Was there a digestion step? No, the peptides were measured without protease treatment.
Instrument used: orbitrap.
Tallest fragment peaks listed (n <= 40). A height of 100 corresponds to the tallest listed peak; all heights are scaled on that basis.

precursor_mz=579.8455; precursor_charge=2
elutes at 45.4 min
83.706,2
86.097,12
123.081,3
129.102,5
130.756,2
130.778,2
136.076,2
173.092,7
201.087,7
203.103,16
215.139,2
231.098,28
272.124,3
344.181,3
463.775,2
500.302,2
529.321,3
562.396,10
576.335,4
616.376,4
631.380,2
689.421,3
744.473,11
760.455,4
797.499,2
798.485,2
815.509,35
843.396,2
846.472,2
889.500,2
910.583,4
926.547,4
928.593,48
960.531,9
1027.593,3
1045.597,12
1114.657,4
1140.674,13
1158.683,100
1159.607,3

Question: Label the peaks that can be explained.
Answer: 86.097 is imm. L/I; 203.103 is a(2); 215.139 is y(2)-H2O; 231.098 is b(2); 344.181 is b(3); 463.775 is b(8)^2; 529.321 is y(9)^2; 616.376 is y(5); 744.473 is y(6); 797.499 is y(7)-H2O; 798.485 is y(7)-NH3; 815.509 is y(7); 910.583 is y(8)-H2O; 926.547 is b(8); 928.593 is y(8); 1027.593 is b(9); 1158.683 is precursor

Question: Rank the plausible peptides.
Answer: TEIAKRLNTI
Est. probability: 99%
Could also be: none found
Apparently also in the isolation window: AEAEAITSQKL, charge 2, m/z 580.81; its peaks: 201.087 is b(2); 272.124 is b(3); 576.335 is y(5); 689.421 is y(6); 760.455 is y(7); 889.500 is y(8); 960.531 is y(9)